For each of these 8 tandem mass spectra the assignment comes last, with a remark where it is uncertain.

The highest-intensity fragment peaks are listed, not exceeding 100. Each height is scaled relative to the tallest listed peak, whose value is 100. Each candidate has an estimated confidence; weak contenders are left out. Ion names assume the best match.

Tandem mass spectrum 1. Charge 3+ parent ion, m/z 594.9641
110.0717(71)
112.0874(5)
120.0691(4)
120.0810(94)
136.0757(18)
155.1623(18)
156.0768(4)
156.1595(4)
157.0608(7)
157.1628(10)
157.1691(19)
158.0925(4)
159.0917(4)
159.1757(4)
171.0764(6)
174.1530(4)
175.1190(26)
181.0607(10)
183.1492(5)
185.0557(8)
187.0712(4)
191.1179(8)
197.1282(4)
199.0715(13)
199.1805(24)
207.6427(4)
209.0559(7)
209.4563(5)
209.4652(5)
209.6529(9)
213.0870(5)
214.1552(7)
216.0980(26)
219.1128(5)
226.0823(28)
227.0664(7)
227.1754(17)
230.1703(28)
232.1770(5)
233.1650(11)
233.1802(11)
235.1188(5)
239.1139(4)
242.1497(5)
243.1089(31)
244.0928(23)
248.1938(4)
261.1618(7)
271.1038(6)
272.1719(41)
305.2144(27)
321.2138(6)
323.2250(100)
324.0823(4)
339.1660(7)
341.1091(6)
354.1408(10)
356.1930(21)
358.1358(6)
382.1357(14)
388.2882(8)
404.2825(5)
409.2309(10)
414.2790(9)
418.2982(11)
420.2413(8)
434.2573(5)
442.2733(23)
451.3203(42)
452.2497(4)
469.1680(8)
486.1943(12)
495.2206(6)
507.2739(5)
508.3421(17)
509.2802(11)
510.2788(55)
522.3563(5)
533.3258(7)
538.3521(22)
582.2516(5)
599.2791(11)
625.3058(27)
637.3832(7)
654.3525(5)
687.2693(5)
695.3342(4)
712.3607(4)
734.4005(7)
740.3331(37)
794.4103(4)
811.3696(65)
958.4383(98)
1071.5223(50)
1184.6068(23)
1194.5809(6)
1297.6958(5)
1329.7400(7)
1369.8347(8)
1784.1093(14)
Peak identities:
  175.1190 y1
  272.1719 y2
  409.2309 y3
  510.2788 y4
  625.3058 y5
  740.3331 y6
  811.3696 y7
  958.4383 y8
  1071.5223 y9
  1184.6068 y10
  1297.6958 y11
  244.0928 b2
  358.1358 b3
  486.1943 b4
  599.2791 b5
  712.3607 b6
  158.0925 y1-NH3
  226.0823 b2-H2O
  227.0664 b2-NH3
  341.1091 b3-NH3
  469.1680 b4-NH3
  582.2516 b5-NH3
  695.3342 b6-NH3
  216.0980 a2
  187.0712 int(AD)
  191.1179 int(FA-CO)
  199.1805 int(LI-CO)
  214.1552 int(QL-CO)
  219.1128 int(FA)
  227.1754 int(LI)
  233.1650 int(IF-CO)
  235.1188 int(HP)
  239.1139 int(TH)
  242.1497 int(QL)
  243.1089 int(NQ)
  261.1618 int(IF)
  354.1408 int(DTH)
  356.1930 int(NQL)
  110.0717 imm. H
  112.0874 imm. R-NH3
  120.0810 imm. F
Call: NENQLIIFADDTHPR
P(correct): 0.99
Other contenders: none in contention
Modifications: none | Theoretical neutral mass: 1781.8697 Da | Mass error: +0.5 ppm | Backbone bonds with an ion: 13 of 14 | Observed mass: 1781.870 Da

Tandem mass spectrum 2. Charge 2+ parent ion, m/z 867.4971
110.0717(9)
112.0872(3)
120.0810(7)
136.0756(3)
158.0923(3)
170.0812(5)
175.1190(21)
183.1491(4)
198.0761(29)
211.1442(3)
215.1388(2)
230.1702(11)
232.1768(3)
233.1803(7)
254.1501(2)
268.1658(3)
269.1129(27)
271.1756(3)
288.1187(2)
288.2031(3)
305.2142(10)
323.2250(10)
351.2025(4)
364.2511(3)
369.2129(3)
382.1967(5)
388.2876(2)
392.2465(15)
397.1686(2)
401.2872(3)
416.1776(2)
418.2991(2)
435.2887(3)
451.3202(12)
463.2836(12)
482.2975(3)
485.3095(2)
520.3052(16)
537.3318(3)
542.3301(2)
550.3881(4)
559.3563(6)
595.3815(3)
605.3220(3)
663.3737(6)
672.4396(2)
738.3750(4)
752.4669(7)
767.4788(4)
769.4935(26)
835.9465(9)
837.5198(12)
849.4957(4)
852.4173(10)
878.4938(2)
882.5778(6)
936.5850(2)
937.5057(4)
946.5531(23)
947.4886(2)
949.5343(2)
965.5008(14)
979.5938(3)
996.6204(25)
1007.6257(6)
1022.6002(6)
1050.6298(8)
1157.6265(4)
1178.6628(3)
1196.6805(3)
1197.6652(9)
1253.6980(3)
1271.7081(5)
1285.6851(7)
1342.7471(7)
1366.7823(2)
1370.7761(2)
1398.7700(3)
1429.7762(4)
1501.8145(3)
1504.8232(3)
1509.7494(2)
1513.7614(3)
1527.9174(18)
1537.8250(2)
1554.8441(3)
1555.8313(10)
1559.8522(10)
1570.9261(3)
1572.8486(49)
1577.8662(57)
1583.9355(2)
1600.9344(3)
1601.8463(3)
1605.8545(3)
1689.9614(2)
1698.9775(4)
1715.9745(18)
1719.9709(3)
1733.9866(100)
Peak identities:
  175.1190 y1
  288.2031 y2
  401.2872 y3
  559.3563 y5
  672.4396 y6
  769.4935 y7
  882.5778 y8
  996.6204 y9
  1271.7081 y11
  1342.7471 y12
  392.2465 b1
  463.2836 b2
  520.3052 b3
  738.3750 b4
  852.4173 b5
  965.5008 b6
  158.0923 y1-NH3
  271.1756 y2-NH3
  485.3095 y4-NH3
  542.3301 y5-NH3
  752.4669 y7-NH3
  979.5938 y9-NH3
  1196.6805 y10-H2O
  1197.6652 y10-NH3
  1253.6980 y11-H2O
  947.4886 b6-H2O
  1157.6265 b8-H2O
  1429.7762 b11-NH3
  364.2511 a1
  435.2887 a2
  937.5057 a6
  1733.9866 prec
  268.1658 int(PIG)
  369.2129 int(PIGT)
  482.2975 int(PIGTL)
  595.3815 int(PIGTLL)
  112.0872 imm. R-NH3
  305.2142 cleaved tag
Call: [TMTpro]-SAGW[Dioxidation]NIPIGTLLR
P(correct): 0.90
Other contenders: none in contention
Modifications: a TMTpro tag on the N-terminus and dioxidation on W4 | Theoretical neutral mass: 1732.9797 Da | Mass error: -0.0 ppm | Backbone bonds with an ion: 11 of 12 | Observed mass: 1732.980 Da

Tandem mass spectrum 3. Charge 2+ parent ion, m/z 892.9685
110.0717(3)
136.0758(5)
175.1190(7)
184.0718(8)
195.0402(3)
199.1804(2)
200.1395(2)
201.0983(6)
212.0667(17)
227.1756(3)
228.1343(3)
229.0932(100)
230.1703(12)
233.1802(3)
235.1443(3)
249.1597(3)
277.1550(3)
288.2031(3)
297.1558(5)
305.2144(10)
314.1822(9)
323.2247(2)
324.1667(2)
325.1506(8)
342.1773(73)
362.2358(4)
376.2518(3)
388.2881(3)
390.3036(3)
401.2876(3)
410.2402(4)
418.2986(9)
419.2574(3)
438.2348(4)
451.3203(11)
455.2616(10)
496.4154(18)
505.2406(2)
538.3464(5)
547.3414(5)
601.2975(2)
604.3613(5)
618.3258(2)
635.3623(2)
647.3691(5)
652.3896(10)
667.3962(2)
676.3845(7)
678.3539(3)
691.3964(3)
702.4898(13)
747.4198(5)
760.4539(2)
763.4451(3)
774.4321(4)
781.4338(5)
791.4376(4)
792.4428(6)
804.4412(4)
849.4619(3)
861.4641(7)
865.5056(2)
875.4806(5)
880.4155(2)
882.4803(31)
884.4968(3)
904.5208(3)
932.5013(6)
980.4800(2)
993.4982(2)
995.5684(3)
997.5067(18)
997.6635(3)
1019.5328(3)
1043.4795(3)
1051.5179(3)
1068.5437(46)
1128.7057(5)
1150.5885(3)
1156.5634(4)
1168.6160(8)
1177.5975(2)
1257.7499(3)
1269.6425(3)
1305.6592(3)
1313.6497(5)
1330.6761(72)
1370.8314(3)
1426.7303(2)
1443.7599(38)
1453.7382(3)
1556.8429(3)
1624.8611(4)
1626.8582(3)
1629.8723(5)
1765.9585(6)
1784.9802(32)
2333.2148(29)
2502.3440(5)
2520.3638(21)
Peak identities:
  175.1190 y1
  288.2031 y2
  401.2876 y3
  538.3464 y4
  652.3896 y5
  781.4338 y6
  882.4803 y7
  997.5067 y8
  1068.5437 y9
  1330.6761 y11
  1443.7599 y12
  1556.8429 y13
  229.0932 b2
  342.1773 b3
  455.2616 b4
  618.3258 b5
  635.3623 y5-NH3
  980.4800 y8-NH3
  1051.5179 y9-NH3
  1150.5885 y10-NH3
  1313.6497 y11-NH3
  1426.7303 y12-NH3
  212.0667 b2-NH3
  324.1667 b3-H2O
  325.1506 b3-NH3
  438.2348 b4-NH3
  601.2975 b5-NH3
  201.0983 a2
  314.1822 a3
  199.1804 int(II-CO)
  200.1395 int(NI-CO)
  227.1756 int(II)
  228.1343 int(NI)
  249.1597 int(IY-CO)
  277.1550 int(IY)
  110.0717 imm. H
  136.0758 imm. Y
Call: NNIIYVADTENHLIR
P(correct): 0.99
Other contenders: none in contention
Modifications: none | Theoretical neutral mass: 1783.9217 Da | Mass error: +0.4 ppm | Backbone bonds with an ion: 13 of 14 | Observed mass: 1783.922 Da

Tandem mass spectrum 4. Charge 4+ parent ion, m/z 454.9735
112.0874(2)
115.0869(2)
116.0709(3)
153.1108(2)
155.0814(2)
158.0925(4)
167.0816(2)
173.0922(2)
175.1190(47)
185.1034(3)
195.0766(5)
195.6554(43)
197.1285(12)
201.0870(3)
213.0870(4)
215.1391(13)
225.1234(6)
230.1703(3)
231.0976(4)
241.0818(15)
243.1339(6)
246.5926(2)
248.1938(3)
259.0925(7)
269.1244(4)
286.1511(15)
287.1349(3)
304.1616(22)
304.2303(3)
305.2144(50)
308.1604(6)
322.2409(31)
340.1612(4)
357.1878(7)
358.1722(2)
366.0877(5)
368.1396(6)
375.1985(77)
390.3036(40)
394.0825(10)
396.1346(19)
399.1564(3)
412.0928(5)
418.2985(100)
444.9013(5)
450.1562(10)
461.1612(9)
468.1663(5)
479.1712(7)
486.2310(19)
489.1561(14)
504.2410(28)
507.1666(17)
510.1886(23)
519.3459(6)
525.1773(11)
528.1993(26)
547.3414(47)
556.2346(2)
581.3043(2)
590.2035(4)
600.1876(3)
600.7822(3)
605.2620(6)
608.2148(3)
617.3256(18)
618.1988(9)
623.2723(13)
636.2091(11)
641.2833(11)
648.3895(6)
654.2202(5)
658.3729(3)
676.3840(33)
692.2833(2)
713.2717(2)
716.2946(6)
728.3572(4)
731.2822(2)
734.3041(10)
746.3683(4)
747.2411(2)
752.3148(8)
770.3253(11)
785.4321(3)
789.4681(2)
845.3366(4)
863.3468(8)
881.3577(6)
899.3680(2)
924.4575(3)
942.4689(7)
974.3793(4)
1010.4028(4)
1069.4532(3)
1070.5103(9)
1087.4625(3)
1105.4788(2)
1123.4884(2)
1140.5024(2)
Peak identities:
  175.1190 y1
  304.1616 y2
  375.1985 y3
  504.2410 y4
  617.3256 y5
  770.3253 y6
  899.3680 y7
  418.2985 b1
  547.3414 b2
  676.3840 b3
  789.4681 b4
  158.0925 y1-NH3
  286.1511 y2-H2O
  287.1349 y2-NH3
  357.1878 y3-H2O
  358.1722 y3-NH3
  486.2310 y4-H2O
  752.3148 y6-H2O
  881.3577 y7-H2O
  1010.4028 y8-H2O
  1123.4884 y9-H2O
  658.3729 b3-H2O
  390.3036 a1
  519.3459 a2
  648.3895 a3
  173.0922 int(EA-CO)
  201.0870 int(EA)
  215.1391 int(EL-CO)
  225.1234 int(EL-H2O)
  231.0976 int(EE-CO)
  241.0818 int(EE-H2O)
  243.1339 int(EL)
  259.0925 int(EE)
  394.0825 int(EEE[Cation:Al]-H2O)
  396.1346 int(EE[Cation:Al]L)
  412.0928 int(EEE[Cation:Al])
  525.1773 int(LEEE[Cation:Al])
  112.0874 imm. R-NH3
  305.2144 cleaved tag
Call: [TMTpro]-IEELEEELEAER and an aluminium ion in place of three protons (+23.958 Da), position not fixed by the fragments
P(correct): 0.45
Other contenders: [TMTpro]-IEELEEEIEAER and an aluminium ion in place of three protons (+23.958 Da), position not fixed by the fragments (0.45)
These differ only by I and L, which have the same mass.
Observed mass: 1815.865 Da

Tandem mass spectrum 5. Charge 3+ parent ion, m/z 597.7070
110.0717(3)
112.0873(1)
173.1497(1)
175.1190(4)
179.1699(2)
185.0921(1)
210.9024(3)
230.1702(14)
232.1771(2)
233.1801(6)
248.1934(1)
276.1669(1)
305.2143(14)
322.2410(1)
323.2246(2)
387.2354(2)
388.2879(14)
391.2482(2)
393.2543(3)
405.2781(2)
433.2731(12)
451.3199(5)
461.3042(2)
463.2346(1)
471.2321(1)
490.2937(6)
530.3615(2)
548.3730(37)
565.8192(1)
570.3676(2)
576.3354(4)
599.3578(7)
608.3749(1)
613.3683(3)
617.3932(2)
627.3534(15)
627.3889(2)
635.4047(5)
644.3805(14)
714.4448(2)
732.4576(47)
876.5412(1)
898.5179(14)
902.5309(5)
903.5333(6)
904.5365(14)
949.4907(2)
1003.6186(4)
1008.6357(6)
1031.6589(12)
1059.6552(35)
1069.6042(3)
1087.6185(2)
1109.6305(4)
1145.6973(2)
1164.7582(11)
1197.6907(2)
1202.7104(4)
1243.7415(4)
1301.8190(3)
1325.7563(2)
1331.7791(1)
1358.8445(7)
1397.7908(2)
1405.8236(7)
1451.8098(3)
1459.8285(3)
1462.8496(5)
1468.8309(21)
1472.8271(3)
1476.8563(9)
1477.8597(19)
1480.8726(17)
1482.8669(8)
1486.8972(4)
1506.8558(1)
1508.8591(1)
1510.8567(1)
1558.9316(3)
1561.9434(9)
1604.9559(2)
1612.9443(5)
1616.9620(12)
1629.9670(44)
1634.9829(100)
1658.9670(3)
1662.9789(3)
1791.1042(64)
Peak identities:
  451.3199 y1
  548.3730 y2
  635.4047 y3
  732.4576 y4
  1164.7582 y5
  1301.8190 y6
  1358.8445 y7
  433.2731 b1
  490.2937 b2
  627.3534 b3
  1059.6552 b4
  1243.7415 b6
  530.3615 y2-H2O
  617.3932 y3-H2O
  714.4448 y4-H2O
  613.3683 b6-H2O++
  405.2781 a1
  599.3578 a3
  1031.6589 a4
  1791.1042 prec
  627.3889 int(GHK[TMTpro])
  110.0717 imm. H
  305.2143 cleaved tag
Call: [TMTpro]-QGHK[TMTpro]PSPK[TMTpro]
P(correct): 0.99
Other contenders: none in contention
Modifications: a TMTpro tag on the N-terminus, a TMTpro tag on K4 and a TMTpro tag on K8 | Theoretical neutral mass: 1790.0984 Da | Mass error: +0.4 ppm | Backbone bonds with an ion: 7 of 7 | Observed mass: 1790.099 Da

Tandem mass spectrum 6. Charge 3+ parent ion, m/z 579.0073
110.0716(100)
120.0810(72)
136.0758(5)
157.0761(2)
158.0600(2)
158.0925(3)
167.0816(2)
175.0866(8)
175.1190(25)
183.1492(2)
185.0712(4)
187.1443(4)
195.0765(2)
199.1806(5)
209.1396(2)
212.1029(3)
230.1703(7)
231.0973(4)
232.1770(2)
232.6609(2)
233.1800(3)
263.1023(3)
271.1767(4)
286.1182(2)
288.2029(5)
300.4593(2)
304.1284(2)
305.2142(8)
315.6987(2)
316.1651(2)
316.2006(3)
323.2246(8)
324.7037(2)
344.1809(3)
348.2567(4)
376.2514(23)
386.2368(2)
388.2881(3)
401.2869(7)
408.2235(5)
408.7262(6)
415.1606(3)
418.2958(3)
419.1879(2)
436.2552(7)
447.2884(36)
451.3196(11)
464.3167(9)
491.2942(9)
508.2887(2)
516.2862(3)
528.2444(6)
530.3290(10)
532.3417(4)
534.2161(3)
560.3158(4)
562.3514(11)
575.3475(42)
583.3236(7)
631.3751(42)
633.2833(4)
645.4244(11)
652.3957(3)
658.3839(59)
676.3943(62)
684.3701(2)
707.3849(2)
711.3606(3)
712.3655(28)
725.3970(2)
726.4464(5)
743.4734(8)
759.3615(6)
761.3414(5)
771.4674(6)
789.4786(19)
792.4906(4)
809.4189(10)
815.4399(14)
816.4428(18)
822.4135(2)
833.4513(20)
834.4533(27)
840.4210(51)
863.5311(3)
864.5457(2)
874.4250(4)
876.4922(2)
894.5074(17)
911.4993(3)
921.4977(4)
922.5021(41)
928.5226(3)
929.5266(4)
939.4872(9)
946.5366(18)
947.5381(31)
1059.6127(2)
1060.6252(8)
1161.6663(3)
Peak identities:
  175.1190 y1
  288.2029 y2
  401.2869 y3
  530.3290 y4
  631.3751 y5
  833.4513 y6
  946.5366 y7
  1059.6127 y8
  376.2514 b1
  447.2884 b2
  575.3475 b3
  676.3943 b4
  789.4786 b5
  158.0925 y1-NH3
  271.1767 y2-NH3
  815.4399 y6-H2O
  408.2235 y6-H2O++
  928.5226 y7-H2O
  658.3839 b4-H2O
  771.4674 b5-H2O
  348.2567 a1
  344.1809 int(TEL)
  305.2142 cleaved tag
Call: [TMTpro]-AAQTLLW[Oxidation]TELIR
P(correct): 0.90
Other contenders: none in contention
Modifications: a TMTpro tag on the N-terminus and oxidation on W7 | Theoretical neutral mass: 1734.0001 Da | Mass error: +0.0 ppm | Backbone bonds with an ion: 11 of 11 | Observed mass: 1734.000 Da

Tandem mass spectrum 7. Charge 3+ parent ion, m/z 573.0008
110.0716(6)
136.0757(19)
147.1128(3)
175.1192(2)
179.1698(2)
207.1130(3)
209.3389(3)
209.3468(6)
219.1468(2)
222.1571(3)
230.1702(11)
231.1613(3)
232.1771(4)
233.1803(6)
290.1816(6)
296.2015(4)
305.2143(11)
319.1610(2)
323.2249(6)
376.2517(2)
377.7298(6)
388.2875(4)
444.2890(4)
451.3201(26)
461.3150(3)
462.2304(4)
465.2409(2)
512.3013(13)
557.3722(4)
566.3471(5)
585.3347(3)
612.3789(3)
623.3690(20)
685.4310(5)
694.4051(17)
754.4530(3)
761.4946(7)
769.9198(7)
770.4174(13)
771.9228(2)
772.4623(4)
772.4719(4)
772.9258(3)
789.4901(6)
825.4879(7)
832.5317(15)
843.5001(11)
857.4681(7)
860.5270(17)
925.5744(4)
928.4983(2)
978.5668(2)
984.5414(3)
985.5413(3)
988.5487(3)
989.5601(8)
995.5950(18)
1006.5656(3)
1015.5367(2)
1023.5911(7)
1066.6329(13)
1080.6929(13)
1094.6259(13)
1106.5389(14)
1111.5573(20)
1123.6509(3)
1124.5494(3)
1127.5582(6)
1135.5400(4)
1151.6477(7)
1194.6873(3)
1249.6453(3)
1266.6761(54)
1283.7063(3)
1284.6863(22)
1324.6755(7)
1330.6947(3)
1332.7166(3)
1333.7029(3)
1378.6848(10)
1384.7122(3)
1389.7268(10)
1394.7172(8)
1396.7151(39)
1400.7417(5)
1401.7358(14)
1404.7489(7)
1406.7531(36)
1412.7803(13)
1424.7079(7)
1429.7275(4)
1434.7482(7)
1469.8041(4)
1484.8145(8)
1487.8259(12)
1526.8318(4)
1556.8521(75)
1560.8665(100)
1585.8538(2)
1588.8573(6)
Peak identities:
  451.3201 y1
  566.3471 y2
  623.3690 y3
  694.4051 y4
  857.4681 y5
  928.4983 y6
  1015.5367 y7
  461.3150 b1
  231.1613 b1++
  789.4901 b4
  860.5270 b5
  1023.5911 b6
  512.3013 b6++
  1094.6259 b7
  1151.6477 b8
  1266.6761 b9
  557.3722 b2-NH3
  685.4310 b3-NH3
  772.4623 b4-NH3
  843.5001 b5-NH3
  1006.5656 b6-NH3
  1249.6453 b9-NH3
  761.4946 a4
  832.5317 a5
  995.5950 a6
  1066.6329 a7
  1123.6509 a8
  136.0757 imm. Y
  305.2143 cleaved tag
Call: [TMTpro]-RLQSAYAGDK[TMTpro]
P(correct): 0.99
Other contenders: none in contention
Modifications: a TMTpro tag on the N-terminus and a TMTpro tag on K10 | Theoretical neutral mass: 1715.9816 Da | Mass error: -0.6 ppm | Backbone bonds with an ion: 8 of 9 | Observed mass: 1715.981 Da

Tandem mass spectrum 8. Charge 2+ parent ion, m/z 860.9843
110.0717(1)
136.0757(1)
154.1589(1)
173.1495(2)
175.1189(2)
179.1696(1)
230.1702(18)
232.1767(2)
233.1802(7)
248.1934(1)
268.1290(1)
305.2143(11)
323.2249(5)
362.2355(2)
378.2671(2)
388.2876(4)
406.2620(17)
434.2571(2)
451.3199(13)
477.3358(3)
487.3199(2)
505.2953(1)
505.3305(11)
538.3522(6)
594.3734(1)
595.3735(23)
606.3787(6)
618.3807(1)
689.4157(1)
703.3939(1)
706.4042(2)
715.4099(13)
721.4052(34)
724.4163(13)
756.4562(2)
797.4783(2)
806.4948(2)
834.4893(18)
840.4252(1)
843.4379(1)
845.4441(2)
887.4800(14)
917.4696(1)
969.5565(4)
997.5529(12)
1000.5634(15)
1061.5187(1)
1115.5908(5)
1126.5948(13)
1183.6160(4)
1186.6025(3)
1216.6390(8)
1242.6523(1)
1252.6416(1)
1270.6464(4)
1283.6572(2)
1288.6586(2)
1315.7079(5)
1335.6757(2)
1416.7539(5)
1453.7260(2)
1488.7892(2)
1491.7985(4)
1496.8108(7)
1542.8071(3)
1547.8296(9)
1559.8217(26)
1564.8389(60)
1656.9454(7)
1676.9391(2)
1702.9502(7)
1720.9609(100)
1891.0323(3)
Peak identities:
  451.3199 y1
  538.3522 y2
  595.3735 y3
  724.4163 y4
  887.4800 y5
  1000.5634 y6
  1115.5908 y7
  1216.6390 y8
  1315.7079 y9
  406.2620 b1
  505.3305 b2
  606.3787 b3
  721.4052 b4
  834.4893 b5
  997.5529 b6
  1126.5948 b7
  1183.6160 b8
  1270.6464 b9
  706.4042 y4-H2O
  487.3199 b2-H2O
  703.3939 b4-H2O
  1252.6416 b9-H2O
  378.2671 a1
  477.3358 a2
  806.4948 a5
  969.5565 a6
  1242.6523 a9
  1720.9609 prec
  136.0757 imm. Y
  305.2143 cleaved tag
Call: [TMTpro]-TVTDLYEGSK[TMTpro]
P(correct): 0.99
Other contenders: none in contention
Modifications: a TMTpro tag on the N-terminus and a TMTpro tag on K10 | Theoretical neutral mass: 1719.9540 Da | Mass error: +0.0 ppm | Backbone bonds with an ion: 9 of 9 | Observed mass: 1719.954 Da

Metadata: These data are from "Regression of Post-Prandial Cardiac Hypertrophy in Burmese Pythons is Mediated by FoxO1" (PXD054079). The sample was taken from Python bivittatus. Enzyme: trypsin. Tandem mass spectra were obtained on Q Exactive HF-X. Processing: isotope clusters collapsed and converted to charge 1; other peaks left as measured.